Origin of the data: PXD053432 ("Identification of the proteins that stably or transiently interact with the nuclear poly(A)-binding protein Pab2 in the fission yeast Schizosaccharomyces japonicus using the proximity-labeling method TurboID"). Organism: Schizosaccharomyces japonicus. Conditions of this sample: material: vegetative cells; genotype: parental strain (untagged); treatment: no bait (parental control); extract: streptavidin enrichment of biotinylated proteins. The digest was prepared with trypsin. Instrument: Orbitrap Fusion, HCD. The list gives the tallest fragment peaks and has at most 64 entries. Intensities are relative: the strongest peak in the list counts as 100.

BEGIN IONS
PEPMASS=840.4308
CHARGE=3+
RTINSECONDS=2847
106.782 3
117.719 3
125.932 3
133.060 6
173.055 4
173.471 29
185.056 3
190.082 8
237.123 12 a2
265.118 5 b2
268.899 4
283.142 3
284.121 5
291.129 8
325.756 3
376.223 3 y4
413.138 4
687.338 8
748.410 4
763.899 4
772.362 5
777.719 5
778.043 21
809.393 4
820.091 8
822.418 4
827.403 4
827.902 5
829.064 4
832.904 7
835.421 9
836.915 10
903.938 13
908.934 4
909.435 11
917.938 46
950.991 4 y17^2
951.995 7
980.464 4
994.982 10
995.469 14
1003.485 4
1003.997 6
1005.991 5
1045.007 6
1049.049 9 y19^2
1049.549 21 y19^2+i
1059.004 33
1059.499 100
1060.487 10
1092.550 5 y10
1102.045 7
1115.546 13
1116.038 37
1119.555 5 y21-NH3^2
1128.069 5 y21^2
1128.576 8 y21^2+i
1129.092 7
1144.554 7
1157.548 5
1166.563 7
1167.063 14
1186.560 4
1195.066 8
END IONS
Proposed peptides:
1. TYGTPVTNTIELHSTWTQIGTAK (confidence 40%)
2. other (confidence 60%)
Precursor neutral mass: 2518.271 Da